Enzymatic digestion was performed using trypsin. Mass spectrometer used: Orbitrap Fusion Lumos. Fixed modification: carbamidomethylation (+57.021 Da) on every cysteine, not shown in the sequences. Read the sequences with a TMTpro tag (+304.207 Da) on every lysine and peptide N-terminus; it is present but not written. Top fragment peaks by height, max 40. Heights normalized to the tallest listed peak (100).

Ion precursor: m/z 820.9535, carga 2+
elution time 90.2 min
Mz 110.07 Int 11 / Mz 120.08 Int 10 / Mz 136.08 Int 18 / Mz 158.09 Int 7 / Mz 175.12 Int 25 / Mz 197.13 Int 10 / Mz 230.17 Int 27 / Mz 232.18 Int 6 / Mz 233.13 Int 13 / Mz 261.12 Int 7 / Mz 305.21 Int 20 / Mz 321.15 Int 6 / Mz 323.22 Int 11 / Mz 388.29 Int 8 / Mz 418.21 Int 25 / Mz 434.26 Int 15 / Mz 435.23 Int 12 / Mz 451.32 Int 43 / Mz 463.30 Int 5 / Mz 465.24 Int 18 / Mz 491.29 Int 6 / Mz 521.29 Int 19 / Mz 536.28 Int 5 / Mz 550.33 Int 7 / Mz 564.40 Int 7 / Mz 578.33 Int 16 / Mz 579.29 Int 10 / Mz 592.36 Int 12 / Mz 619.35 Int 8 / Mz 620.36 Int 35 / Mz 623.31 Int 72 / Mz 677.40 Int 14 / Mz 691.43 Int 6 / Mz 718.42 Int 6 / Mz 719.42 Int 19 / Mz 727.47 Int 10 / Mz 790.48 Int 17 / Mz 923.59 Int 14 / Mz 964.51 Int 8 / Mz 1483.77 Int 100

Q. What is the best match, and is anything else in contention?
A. CIVLIDSTPYR
Chance of being right: 99%
Also possible: none close

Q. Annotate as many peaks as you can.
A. 175.12 -> y1; 435.23 -> y3; 536.28 -> y4; 623.31 -> y5; 964.51 -> y8; 465.24 -> b1; 578.33 -> b2; 677.40 -> b3; 790.48 -> b4; 158.09 -> y1-NH3; 321.15 -> y2-NH3; 418.21 -> y3-NH3; 550.33 -> a2; 136.08 -> Imm-Y; 305.21 -> tag ion

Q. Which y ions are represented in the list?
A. y1, y3, y4, y5 and y8.

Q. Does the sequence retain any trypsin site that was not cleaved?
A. No missed cleavages.